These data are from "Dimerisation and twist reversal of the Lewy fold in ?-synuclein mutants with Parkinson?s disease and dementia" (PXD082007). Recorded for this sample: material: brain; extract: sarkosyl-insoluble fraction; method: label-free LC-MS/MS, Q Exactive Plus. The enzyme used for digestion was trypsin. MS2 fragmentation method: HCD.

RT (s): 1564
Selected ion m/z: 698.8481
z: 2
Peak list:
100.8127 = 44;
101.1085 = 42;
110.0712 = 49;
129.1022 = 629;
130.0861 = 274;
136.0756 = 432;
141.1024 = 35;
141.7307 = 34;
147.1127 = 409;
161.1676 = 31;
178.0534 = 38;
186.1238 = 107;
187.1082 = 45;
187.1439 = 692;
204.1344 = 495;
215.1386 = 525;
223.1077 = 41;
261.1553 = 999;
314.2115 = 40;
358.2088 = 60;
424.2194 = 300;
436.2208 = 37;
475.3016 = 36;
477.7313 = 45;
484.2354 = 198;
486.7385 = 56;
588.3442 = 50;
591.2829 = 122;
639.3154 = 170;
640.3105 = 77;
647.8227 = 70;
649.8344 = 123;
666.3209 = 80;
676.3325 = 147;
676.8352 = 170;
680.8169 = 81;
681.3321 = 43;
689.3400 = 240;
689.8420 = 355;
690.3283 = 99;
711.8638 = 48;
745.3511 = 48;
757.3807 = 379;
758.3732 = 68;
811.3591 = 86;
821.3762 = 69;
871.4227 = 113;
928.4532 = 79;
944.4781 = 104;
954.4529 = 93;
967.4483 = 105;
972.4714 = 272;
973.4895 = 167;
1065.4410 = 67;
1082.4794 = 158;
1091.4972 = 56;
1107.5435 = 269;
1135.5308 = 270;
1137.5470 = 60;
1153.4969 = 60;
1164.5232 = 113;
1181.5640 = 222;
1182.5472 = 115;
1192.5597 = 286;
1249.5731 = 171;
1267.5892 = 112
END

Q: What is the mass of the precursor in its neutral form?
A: Result 1395.682 Da; calc: (m/z − 1.00728) × 2.

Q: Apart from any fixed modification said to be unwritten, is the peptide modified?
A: Modifications to report: none.

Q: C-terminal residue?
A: Lysine, symbol K.

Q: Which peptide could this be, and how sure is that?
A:
#1 SKGYGFVSFYNK: 99%

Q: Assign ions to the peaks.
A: 147.11 [y1]; 261.16 [y2]; 424.22 [y3]; 757.38 [y6]; 1181.56 [y10]; 591.28 [y10²⁺]; 436.22 [b4]; 640.31 [b6]; 973.49 [b9]; 129.10 [y1-H2O]; 130.09 [y1-NH3]; 1164.52 [y10-NH3]; 689.84 [precursor-H2O²⁺]; 690.33 [precursor-NH3²⁺]; 101.11 [imm(K)]; 136.08 [imm(Y)]